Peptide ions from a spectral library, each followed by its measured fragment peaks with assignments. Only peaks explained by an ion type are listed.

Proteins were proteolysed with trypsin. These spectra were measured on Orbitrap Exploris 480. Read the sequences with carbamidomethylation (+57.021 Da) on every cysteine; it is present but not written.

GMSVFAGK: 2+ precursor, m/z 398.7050
161.074 : 1000 a2
422.239 : 948 y4
129.102 : 877 y1-H2O
275.171 : 814 y3
334.178 : 785 int. SVF
608.341 : 784 y6
204.134 : 688 y2
Confidence: firm, 99%